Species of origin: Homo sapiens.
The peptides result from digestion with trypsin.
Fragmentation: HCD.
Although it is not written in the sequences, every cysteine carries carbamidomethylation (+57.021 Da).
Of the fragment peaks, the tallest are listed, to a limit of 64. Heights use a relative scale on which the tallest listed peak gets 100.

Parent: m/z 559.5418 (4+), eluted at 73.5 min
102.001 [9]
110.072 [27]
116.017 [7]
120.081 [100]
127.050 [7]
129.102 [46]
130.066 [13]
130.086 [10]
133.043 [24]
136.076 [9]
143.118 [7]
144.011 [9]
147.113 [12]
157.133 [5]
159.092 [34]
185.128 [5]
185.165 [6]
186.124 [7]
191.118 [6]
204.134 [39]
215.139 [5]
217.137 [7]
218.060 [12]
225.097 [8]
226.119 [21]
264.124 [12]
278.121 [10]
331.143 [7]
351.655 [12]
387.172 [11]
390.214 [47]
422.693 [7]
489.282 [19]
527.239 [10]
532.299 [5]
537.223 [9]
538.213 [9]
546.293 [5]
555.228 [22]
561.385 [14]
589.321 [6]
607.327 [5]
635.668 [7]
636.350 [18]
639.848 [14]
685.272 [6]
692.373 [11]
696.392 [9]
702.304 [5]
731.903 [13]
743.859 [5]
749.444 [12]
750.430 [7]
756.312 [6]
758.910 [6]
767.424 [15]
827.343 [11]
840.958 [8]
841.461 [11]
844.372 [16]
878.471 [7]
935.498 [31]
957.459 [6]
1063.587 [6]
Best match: CGLSHFAALTNKGELFVWGK
Est. probability: 99%
Other contenders: none
Chemical formula: C103H155N27O27S
Calculated monoisotopic mass: 2234.1306 Da
Backbone bonds with an ion: 18 of 19
Source protein: RCC1-like G exchanging factor-like protein (RCC1L, Q96I51)
Protein positions: 401-420
Organism: Homo sapiens
Neutral mass: 2234.138 Da
Residues the ladder does not order: S4-H5
Matched peaks: 110.072: imm H | 120.081: imm F | 129.102: y1-H2O | 130.086: y1-NH3 | 133.043: a1 | 147.113: y1 | 157.133: internal-AL-CO | 159.092: imm W | 185.128: internal-AL | 186.124: y2-H2O | 204.134: y2 | 215.139: internal-LT | 218.060: b2 | 225.097: internal-SH | 278.121: b5²⁺ | 331.143: b3 | 351.655: b6²⁺ | 387.172: b7²⁺ | 390.214: y3 | 422.693: b8²⁺ | 489.282: y4 | 527.239: a5 | 532.299: y9²⁺ | 537.223: b5-H2O | 555.228: b5 | 589.321: y10²⁺ | 635.668: y17³⁺ | 636.350: y5 | 639.848: y11²⁺ | 692.373: y19³⁺ | 696.392: y12²⁺ | 702.304: b6 | 731.903: y13²⁺ | 743.859: b14²⁺ | 749.444: y6 | 758.910: y14-NH3²⁺ | 767.424: y14²⁺ | 840.958: y15²⁺ | 841.461: y15²⁺ isotope | 844.372: b8 | 878.471: y7 | 935.498: y8 | 957.459: b9 | 1063.587: y9